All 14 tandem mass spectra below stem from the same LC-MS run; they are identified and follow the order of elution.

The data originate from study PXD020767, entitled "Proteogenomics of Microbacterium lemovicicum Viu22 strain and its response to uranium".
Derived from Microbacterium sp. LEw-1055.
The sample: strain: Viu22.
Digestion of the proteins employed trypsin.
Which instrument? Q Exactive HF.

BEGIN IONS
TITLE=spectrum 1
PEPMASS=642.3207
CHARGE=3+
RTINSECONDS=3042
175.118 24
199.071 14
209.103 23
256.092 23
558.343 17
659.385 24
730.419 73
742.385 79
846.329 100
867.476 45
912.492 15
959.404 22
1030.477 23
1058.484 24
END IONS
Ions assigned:
175.118 → y1 +R
558.343 → y5
659.385 → y6 +T
730.419 → y7 +A
867.476 → y8 +H
846.329 → b8
959.404 → b9 +I
1058.484 → b10 +V
1030.477 → a10
209.103 → int HA
Best match: GRDGDETDIVHATAAQLR - fairly confident, 90%
PTMs: none | Share of listed intensity explained: 74%

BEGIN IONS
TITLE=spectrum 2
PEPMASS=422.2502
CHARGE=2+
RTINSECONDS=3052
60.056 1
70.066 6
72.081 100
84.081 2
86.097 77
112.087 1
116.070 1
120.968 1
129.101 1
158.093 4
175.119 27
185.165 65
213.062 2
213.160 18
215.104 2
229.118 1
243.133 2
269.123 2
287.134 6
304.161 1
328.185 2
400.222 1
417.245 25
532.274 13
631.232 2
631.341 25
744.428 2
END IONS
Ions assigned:
175.119 → y1 +R
304.161 → y2 +E
417.245 → y3 +L
532.274 → y4 +D
631.341 → y5 +V
744.428 → y6 +L
213.160 → b2 +VL
158.093 → y1-NH3
287.134 → y2-NH3
400.222 → y3-NH3
185.165 → a2
215.104 → int VD
229.118 → int DL
243.133 → int LE
328.185 → int LVD
72.081 → immonium V
86.097 → immonium L/I
112.087 → immonium R-NH3
Best match: VLVDLER - confident, 99%
PTMs: none | Share of listed intensity explained: 95%

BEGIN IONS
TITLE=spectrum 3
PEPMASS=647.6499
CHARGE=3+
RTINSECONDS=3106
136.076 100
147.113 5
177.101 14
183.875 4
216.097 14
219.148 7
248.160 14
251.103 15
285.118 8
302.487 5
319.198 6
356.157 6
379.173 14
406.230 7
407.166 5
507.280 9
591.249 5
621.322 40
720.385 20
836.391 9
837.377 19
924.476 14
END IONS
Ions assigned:
147.113 → y1 +K
248.160 → y2 +T
319.198 → y3 +A
406.230 → y4 +S
507.280 → y5 +T
621.322 → y6 +N
720.385 → y7 +V
924.476 → y9 +GF
407.166 → b4-NH3
836.391 → b8-H2O
837.377 → b8-NH3
216.097 → int NT
136.076 → immonium Y
Best match: QTGHTTLDYGFVNTSATK - fairly confident, 85% or something else - doubtful, 15%
PTMs: none | Share of listed intensity explained: 77%

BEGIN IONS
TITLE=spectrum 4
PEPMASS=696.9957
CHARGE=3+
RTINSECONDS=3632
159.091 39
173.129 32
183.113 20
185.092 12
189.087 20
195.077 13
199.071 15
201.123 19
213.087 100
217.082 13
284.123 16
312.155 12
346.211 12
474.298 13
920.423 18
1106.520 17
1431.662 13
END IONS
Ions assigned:
346.211 → y3 +AQK
474.298 → y4 +K
920.423 → y8
1106.520 → y9 +W
1431.662 → y12 +PDL
201.123 → b2 +LS
183.113 → b2-H2O
312.155 → b3-H2O
173.129 → a2
185.092 → int PD-CO
189.087 → int SE-CO
199.071 → int SE-H2O
213.087 → int PD
217.082 → int SE
284.123 → int APD
159.091 → immonium W
Best match: LSEEAGAPDLWDDTDKAQK - fairly confident, 90%
PTMs: none | Share of listed intensity explained: 97%

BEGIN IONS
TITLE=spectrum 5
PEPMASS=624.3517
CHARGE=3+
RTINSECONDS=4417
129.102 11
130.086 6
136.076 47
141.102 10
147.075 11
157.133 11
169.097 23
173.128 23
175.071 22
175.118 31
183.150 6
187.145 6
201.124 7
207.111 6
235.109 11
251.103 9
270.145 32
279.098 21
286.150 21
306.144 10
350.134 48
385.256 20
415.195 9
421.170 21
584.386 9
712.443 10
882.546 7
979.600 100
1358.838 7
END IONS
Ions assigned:
175.118 → y1 +R
385.256 → y3 +PL
584.386 → y5 +AK
712.443 → y6 +Q
882.546 → y8 +AV
979.600 → y9 +P
175.071 → b2 +SS
270.145 → b3-H2O
147.075 → a2
141.102 → int PA-CO
169.097 → int PA
173.128 → int SI-CO
201.124 → int SI
207.111 → int YA-CO
235.109 → int YA
251.103 → int DY-CO
279.098 → int DY
306.144 → int YAA
350.134 → int ADY
421.170 → int ADYA
136.076 → immonium Y
Best match: SSIADYAALPAVQAKPLR - fairly confident, 90%
PTMs: none | Share of listed intensity explained: 86%

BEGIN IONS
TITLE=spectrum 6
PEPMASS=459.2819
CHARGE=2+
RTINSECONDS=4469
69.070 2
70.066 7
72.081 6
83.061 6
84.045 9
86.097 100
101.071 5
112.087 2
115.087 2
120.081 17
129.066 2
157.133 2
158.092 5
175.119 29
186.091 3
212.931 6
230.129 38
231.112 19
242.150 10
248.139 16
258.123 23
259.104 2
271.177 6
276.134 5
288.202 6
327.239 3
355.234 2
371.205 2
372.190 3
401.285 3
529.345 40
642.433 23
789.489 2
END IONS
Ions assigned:
175.119 → y1 +R
288.202 → y2 +L
401.285 → y3 +L
529.345 → y5 +AG
642.433 → y6 +I
789.489 → y7 +F
276.134 → b2 +QF
158.092 → y1-NH3
271.177 → y2-NH3
258.123 → b2-H2O
259.104 → b2-NH3
371.205 → b3-H2O
372.190 → b3-NH3
101.071 → a1
248.139 → a2
129.066 → int AG
242.150 → int IAG
355.234 → int IAGL
84.045 → immonium Q-NH3
86.097 → immonium L/I
112.087 → immonium R-NH3
120.081 → immonium F
Best match: QFIAGLLR - confident, 99%
PTMs: none | Share of listed intensity explained: 77%

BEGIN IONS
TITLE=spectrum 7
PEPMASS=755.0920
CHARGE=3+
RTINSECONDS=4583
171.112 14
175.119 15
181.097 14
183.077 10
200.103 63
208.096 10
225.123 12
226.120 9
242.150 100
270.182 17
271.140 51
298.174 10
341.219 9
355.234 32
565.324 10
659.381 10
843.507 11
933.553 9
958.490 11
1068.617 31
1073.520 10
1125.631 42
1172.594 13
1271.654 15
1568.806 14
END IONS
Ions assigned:
175.119 → y1 +R
565.324 → y5
958.490 → y9
1073.520 → y10 +D
1172.594 → y11 +V
1271.654 → y12 +V
1568.806 → y15 +PTV
242.150 → b2 +LQ
355.234 → b3 +L
226.120 → y4-NH3++
225.123 → b2-NH3
171.112 → int GI
270.182 → int LVG
298.174 → int PTV
341.219 → int QLV
Best match: LQLVGIAPTVVVDAAHNPHGVR - fairly confident, 90%
PTMs: none | Share of listed intensity explained: 54%

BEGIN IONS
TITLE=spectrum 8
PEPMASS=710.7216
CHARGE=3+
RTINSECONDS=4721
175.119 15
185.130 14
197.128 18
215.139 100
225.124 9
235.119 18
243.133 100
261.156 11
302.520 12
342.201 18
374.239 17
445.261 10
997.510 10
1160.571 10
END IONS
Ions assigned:
261.156 → y3 +GGK
374.239 → y4 +L
997.510 → y11
1160.571 → y12 +Y
243.133 → b2 +EL
342.201 → b3 +V
225.124 → b2-H2O
215.139 → a2
185.130 → int LA
235.119 → int PH
Best match: ELVIPPHLAYGPAGGHFLGGK - fairly confident, 90%
PTMs: none | Share of listed intensity explained: 85%

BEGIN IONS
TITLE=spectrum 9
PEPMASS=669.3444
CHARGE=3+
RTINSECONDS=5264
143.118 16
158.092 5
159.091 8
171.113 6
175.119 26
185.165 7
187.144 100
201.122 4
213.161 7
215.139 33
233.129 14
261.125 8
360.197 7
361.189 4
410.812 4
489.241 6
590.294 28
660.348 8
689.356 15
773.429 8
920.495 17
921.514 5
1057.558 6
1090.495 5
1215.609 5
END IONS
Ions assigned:
175.119 → y1 +R
361.189 → y3 +GE
660.348 → y5 +WI
773.429 → y6 +L
920.495 → y7 +F
1057.558 → y8 +H
1215.609 → y10 +SA
215.139 → b2 +TL
158.092 → y1-NH3
187.144 → a2
143.118 → int IG-CO
171.113 → int IG
233.129 → int PY-CO
261.125 → int PY
159.091 → immonium W
Best match: TLTPYNTSAHFLWIGER - confident, 99%
PTMs: none | Share of listed intensity explained: 75%

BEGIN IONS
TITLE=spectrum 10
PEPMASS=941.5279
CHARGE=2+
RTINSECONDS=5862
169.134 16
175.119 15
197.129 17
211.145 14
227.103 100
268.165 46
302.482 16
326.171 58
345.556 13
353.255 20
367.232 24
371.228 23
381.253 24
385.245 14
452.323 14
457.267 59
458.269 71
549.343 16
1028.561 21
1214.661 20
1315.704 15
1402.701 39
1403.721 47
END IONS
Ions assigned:
175.119 → y1 +R
1028.561 → y10
1214.661 → y12 +SV
1315.704 → y13 +T
197.129 → b2 +VP
367.232 → b4 +LG
549.343 → b6-H2O
169.134 → a2
268.165 → int PLG
371.228 → int LGIS
381.253 → int PLGI
Best match: VPLGISTSVAGSPMSPLLR - fairly confident, 90%
PTMs: none | Share of listed intensity explained: 34%

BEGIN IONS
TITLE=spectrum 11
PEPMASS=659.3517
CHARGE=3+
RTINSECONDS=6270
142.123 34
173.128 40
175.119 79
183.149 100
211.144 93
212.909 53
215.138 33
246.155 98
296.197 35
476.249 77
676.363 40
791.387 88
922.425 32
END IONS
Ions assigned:
175.119 → y1 +R
246.155 → y2 +A
476.249 → y4 +TE
676.363 → y6 +TV
791.387 → y7 +D
922.425 → y8 +M
215.138 → b2 +IT
296.197 → b3-H2O
183.149 → int PL-CO
211.144 → int PL
Best match: ITVATPLLSSAMDTVTEAR - fairly confident, 90%
PTMs: none | Share of listed intensity explained: 84%

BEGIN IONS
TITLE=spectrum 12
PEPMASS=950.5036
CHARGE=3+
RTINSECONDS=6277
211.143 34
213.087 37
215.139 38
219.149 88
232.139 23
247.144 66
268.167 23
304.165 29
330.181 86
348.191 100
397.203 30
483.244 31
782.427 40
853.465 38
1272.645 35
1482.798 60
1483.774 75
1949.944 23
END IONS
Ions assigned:
232.139 → y2 +GR
483.244 → y4 +NH
782.427 → y7 +SIV
853.465 → y8 +A
1272.645 → y13
1482.798 → y15 +PI
247.144 → b2 +FV
348.191 → b3 +T
330.181 → b3-H2O
219.149 → a2
211.143 → int PI
213.087 → int PD
215.139 → int TL
268.167 → int PIG
Best match: FVTLQPDVPIGEAPIGSGFAASIVNHGR - fairly confident, 90%
PTMs: none | Share of listed intensity explained: 82%

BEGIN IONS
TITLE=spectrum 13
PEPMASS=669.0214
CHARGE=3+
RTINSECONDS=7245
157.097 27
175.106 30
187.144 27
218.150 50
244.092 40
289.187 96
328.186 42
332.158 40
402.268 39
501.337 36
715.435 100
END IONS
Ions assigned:
218.150 → y2 +AK
289.187 → y3 +A
402.268 → y4 +L
501.337 → y5 +V
715.435 → y7 +VD
332.158 → b3-H2O
175.106 → a2
157.097 → int GV
244.092 → int DQ
328.186 → int DIV
Best match: TTFAELGVDQDIVDVLAAK - fairly confident, 90%
PTMs: none | Share of listed intensity explained: 95%

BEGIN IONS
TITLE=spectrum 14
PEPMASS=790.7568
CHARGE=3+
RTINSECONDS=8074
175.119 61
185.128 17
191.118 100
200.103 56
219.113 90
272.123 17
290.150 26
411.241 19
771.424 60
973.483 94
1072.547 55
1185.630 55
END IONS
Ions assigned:
175.119 → y1 +R
411.241 → y3 +VH
771.424 → y7
973.483 → y9 +SD
1072.547 → y10 +V
219.113 → b2 +AF
290.150 → b3 +A
1185.630 → b12
191.118 → a2
185.128 → int LA
200.103 → int AQ
272.123 → int GDV
Best match: AFAQQLAALGDVLVSDGFGVVHR - fairly confident, 90%
PTMs: none | Share of listed intensity explained: 100%